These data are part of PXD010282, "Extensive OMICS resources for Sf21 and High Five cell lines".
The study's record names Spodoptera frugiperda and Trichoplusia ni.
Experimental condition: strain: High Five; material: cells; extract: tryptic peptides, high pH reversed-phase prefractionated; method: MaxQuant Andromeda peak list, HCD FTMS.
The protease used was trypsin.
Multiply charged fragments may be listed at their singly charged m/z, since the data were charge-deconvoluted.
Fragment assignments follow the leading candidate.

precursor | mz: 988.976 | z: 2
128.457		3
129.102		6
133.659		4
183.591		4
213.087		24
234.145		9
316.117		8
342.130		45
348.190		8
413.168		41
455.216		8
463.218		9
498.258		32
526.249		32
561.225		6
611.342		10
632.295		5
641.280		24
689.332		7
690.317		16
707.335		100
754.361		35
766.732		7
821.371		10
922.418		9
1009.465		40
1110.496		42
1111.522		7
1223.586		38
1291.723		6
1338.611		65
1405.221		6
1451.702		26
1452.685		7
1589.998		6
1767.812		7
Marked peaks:
y1-18	129.102
internal-PD	213.087
y2	234.145
internal-PDE	342.130
y3	348.190
internal-PDEA	413.168
b4	455.216
y4	463.218
a5	498.258
b5	526.249
internal-PDEALD	641.280
y6-18	689.332
y6-17	690.317
y6	707.335
b7	754.361
y7	821.371
y8	922.418
y9	1009.465
y10	1110.496
y11	1223.586
y12	1338.611
y13	1451.702
Matches:
#1 LPDEALDLTSTNPFDNSK (0.99)
Formula: C85H133N21O33
Intensity explained: 88%
Backbone bonds with an ion: 12 of 17
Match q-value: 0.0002
From protein: Piwi-like protein Ago3 (LOC113491833, A0A7E5V964)
Taxon: Trichoplusia ni